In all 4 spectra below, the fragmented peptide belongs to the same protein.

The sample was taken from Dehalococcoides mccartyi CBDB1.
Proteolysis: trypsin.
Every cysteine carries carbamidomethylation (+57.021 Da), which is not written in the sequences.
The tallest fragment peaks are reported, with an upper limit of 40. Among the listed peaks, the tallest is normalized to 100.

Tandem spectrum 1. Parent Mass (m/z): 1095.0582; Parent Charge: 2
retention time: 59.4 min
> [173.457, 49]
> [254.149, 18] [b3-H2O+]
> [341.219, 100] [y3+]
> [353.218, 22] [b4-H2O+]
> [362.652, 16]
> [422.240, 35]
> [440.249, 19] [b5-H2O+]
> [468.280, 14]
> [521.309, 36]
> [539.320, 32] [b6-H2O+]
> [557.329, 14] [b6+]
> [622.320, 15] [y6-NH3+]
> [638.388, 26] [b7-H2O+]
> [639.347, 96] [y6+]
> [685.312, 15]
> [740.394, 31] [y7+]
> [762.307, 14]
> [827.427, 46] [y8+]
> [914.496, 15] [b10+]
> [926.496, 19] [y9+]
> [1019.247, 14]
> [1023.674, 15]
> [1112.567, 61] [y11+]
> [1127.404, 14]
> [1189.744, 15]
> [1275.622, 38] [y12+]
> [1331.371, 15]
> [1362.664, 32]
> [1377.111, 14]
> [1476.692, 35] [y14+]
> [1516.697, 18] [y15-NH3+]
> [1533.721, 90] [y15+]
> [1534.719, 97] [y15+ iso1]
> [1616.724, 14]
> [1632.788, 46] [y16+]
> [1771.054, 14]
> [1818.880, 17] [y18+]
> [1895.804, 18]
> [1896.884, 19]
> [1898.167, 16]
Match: LASVSVVGNSYGEVSTPSNPPK 99%

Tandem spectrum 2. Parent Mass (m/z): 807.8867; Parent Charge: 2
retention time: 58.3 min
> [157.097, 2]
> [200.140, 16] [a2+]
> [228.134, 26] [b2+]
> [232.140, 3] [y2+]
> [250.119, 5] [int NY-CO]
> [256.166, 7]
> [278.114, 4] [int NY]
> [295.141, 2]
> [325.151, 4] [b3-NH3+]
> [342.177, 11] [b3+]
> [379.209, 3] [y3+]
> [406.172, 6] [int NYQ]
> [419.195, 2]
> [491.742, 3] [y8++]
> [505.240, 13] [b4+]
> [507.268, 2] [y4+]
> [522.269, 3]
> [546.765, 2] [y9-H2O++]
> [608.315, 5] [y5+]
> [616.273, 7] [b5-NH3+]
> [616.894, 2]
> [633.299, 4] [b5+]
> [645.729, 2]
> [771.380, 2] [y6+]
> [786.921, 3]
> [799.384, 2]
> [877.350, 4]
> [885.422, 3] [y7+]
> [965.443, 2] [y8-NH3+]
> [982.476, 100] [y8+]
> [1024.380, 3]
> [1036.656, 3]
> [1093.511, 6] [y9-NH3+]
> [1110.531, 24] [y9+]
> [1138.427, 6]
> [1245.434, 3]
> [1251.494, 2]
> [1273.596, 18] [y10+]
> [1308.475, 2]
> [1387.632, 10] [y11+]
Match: NLNYQPNYTQFGR 99%

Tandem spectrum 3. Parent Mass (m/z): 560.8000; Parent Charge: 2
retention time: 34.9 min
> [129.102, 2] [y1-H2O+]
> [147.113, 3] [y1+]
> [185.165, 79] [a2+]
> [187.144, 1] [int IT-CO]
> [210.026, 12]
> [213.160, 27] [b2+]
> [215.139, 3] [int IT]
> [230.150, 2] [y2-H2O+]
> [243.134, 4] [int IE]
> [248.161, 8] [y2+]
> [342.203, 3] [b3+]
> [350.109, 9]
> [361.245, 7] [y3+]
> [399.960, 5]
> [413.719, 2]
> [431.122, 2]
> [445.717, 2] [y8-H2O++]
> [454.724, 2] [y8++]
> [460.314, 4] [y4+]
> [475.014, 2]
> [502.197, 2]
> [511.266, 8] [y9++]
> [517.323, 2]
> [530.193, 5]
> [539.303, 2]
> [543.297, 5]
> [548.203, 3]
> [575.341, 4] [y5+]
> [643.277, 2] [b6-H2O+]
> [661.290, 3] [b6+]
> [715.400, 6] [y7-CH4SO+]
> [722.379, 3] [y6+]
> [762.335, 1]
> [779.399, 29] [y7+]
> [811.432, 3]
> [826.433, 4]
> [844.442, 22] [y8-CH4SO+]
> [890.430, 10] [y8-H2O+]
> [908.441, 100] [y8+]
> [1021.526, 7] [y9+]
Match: VIEGM[Oxidation]DVITK 99%

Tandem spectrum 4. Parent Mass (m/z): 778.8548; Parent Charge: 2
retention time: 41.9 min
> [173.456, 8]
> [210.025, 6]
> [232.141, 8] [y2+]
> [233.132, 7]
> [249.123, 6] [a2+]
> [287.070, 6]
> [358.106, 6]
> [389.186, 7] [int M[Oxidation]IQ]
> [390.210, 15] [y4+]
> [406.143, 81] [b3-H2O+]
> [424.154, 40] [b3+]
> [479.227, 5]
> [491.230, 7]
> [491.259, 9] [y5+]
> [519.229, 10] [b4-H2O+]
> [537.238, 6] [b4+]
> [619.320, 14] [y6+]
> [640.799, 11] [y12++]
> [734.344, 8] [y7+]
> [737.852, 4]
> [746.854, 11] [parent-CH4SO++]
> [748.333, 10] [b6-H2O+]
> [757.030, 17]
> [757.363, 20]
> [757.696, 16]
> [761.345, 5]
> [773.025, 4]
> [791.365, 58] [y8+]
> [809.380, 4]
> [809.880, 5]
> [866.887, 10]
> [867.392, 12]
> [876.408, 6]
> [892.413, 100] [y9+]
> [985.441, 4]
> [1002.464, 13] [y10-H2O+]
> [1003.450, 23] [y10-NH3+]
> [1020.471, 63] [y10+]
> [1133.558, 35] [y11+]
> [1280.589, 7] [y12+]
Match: EFM[Oxidation]IQTGDQTGTGR 99%

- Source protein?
  Peptidyl-prolyl cis-trans isomerase (ppiB, A0A916NZM8).

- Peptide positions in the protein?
  EFMIQTGDQTGTGR (96-109), NLNYQPNYTQFGR (155-167), VIEGMDVITK (168-177), LASVSVVGNSYGEVSTPSNPPK (178-199).

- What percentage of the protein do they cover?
  28% of the protein: 59 of 208 residues.